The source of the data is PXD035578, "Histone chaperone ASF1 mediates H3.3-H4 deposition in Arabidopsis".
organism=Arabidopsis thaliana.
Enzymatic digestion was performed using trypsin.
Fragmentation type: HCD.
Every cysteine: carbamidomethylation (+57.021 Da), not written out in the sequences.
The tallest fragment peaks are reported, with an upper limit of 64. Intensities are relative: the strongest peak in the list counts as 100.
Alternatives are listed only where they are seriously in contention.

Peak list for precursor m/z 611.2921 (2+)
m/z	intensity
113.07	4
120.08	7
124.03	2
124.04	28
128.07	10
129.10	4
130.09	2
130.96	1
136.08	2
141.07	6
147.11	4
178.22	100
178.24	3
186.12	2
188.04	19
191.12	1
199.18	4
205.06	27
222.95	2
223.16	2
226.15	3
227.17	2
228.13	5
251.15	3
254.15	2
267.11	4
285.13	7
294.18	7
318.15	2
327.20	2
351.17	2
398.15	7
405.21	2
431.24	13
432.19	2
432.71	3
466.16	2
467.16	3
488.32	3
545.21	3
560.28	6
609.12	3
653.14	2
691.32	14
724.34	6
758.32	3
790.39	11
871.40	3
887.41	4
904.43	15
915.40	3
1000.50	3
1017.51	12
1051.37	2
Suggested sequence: GM(ox)LNVMEHFK [confident]
Formula: C53H84N14O15S2; Calculated mass: 1220.5682 Da; Precursor mass error: +1.2 ppm; Observed mass: 1220.570 Da
Labelled peaks:
205.06: b_2
904.43: y_7
691.32: y_5
431.24: y_3
1017.51: y_8
790.39: y_6
120.08: F immonium
398.15: MEH internal
294.18: y_2
141.07: b_2-64
560.28: y_4
147.11: y_1
129.10: y_1-18
887.41: y_7-17
545.21: MEHF internal
1000.50: y_8-17
432.19: b_4
318.15: b_3
327.20: LNV internal
254.15: b_3-64
130.09: y_1-17